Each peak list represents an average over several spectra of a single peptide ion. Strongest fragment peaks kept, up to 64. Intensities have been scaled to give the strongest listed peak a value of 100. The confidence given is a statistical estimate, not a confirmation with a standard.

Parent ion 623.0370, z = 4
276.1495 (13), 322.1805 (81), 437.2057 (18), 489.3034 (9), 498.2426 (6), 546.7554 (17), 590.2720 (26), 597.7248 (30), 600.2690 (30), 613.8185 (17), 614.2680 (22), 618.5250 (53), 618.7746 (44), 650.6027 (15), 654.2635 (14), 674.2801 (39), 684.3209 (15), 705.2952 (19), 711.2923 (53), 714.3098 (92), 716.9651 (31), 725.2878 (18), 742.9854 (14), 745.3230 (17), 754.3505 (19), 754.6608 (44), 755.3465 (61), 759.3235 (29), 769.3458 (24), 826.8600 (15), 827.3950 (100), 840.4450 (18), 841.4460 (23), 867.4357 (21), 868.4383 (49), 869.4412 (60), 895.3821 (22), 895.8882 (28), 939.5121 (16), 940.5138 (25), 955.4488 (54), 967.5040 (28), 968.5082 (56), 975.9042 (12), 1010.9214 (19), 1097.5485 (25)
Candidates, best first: {"QVLQAC[Carbamidomethyl]HDKDDSHQLNYDFR": "high, 99%"}
Modifications: carbamidomethylation on C6
Chemical formula: C105H157N33O36S
Calculated mass: 2488.1190 Da
Residues whose order the peaks leave open: Q1-V2, F19-R20
Peak labels: y2 322.1805 | y3 437.2057 | y8 2+ 546.7554 | y9 2+ 590.2720 | y4 600.2690 | precursor-H2O 4+ 618.5250 | precursor-NH3 4+ 618.7746 | y15 3+ 650.6027 | y16 3+ 674.2801 | y11 2+ 705.2952 | y5 714.3098 | y17 3+ 716.9651 | y18 3+ 754.6608 | b13-NH3 2+ 759.3235 | y12 2+ 769.3458 | y13 2+ 826.8600 | y6 827.3950 | y14 2+ 895.3821 | y14 2+ isotope 895.8882 | y7 955.4488 | y16 2+ 1010.9214

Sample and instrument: Sample organism: Zea mays. Fragmentation used: CID.